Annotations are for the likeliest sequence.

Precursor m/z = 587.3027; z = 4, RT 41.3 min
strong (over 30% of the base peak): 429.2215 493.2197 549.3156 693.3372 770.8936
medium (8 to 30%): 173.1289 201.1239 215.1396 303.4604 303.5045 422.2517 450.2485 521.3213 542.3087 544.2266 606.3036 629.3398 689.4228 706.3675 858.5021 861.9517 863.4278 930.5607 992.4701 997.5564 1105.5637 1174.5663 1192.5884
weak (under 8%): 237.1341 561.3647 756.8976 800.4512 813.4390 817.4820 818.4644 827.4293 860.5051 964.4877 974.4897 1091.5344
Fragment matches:
y4	493.22
y5 +I	606.30
y6 +S	693.34
b4	450.25
b5 +V	549.32
b8 +PTL	860.51
b9 +H	997.56
b13++	706.37
b14++ +E	770.89
b15++ +L	827.43
y4-CH4SO	429.22
y5-CH4SO	542.31
b6-NH3	629.34
b16-H2O++	861.95
a4	422.25
a5	521.32
LS-CO internal	173.13
LS internal	201.12
TL internal	215.14
HV internal	237.13
PTSEE internal	544.23
Interpretation: LAQHVPTLHPTSEELSIGNM[Oxidation]R
Probability correct: 0.90
Chemical formula: C100H164N30O33S | Calculated mass: 2345.1798 Da | Error: +0.8 ppm | Matched intensity: 73% | Bonds covered: 9 of 20 | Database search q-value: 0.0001 | Taxon: Drosophila melanogaster | Neutral mass: 2345.182 Da

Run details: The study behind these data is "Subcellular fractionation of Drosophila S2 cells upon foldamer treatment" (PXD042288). Taxon: Drosophila melanogaster. Recorded for this sample: material: cultured cells; medium: Schneider's Drosophila medium; time: 48 h. Enzyme: trypsin. These are HCD spectra acquired on Q Exactive HF.